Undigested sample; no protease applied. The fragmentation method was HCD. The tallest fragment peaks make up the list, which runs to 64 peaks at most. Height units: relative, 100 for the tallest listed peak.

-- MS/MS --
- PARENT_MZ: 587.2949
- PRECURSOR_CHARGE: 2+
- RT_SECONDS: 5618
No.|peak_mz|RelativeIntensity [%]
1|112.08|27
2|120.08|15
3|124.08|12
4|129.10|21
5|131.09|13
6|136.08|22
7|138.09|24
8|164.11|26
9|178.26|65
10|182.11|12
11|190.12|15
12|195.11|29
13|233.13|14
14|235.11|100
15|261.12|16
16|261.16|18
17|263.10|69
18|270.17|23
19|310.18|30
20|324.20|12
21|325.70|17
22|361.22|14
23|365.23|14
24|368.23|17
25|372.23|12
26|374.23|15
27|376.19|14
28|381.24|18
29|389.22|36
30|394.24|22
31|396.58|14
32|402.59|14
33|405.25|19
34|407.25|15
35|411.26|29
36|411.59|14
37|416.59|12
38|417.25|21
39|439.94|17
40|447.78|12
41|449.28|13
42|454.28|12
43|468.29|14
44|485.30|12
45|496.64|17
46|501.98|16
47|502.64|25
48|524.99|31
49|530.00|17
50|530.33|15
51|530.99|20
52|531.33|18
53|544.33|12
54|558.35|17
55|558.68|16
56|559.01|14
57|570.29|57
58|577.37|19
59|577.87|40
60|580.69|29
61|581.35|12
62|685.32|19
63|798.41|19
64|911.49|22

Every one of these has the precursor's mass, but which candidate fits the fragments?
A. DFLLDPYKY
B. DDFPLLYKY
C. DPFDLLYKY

A, which is DFLLDPYKY.

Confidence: 99%
What each peak is: 120.08 is Imm-F, 136.08 is Imm-Y, 235.11 is a2, 263.10 is b2, 310.18 is y2, 376.19 is b3, 389.22 is int PYK, 570.29 is y4, 685.32 is y5, 798.41 is y6, 911.49 is y7